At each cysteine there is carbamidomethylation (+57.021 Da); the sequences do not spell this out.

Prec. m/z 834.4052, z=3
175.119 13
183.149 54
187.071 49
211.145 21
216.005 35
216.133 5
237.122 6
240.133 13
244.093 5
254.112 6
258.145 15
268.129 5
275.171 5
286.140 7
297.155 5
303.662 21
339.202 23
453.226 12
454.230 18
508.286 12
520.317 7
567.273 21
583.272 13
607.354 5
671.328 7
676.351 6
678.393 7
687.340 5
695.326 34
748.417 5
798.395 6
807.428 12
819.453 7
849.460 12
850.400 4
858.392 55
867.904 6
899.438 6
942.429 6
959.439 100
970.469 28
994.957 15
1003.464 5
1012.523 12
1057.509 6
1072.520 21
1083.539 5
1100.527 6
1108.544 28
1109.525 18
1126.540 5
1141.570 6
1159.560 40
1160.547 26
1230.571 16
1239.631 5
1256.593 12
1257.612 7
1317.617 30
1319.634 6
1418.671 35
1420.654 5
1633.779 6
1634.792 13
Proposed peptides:
#1 EGVPIQDESKTSASITYQNMFR (prob. 99%)
PTMs: none; Calculated mass: 2500.1904 Da; Precursor error: +1.3 ppm; Bond coverage: 14 of 21; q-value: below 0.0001; Protein's organism: Streptococcus mutans; Observed mass: 2500.194 Da
Labelled peaks:
959.439	y7
858.392	y6
183.149	internal PI-CO
187.071	b2
1159.560	y9
1418.671	y12
695.326	y5
1317.617	y11
1108.544	y19(2+)
339.202	internal PIQ
567.273	y4
211.145	internal PI
1072.520	y8
454.230	internal PIQD
994.957	y17-NH3(2+)
258.145	a3
175.119	y1
583.272	internal PIQDE
453.226	y3
286.140	b3
1633.779	y14
1083.539	b10
216.133	internal SK
244.093	internal QD
1003.464	y17(2+)
268.129	b3-H2O
850.400	b8-H2O

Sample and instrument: The analysed material came from Streptococcus mutans serotype C. Sample details: material: cytoplasmic membrane; medium: Terleckyj defined medium; genotype: wild type. Protease for the digest: trypsin. Analysis was carried out on Q Exactive HF.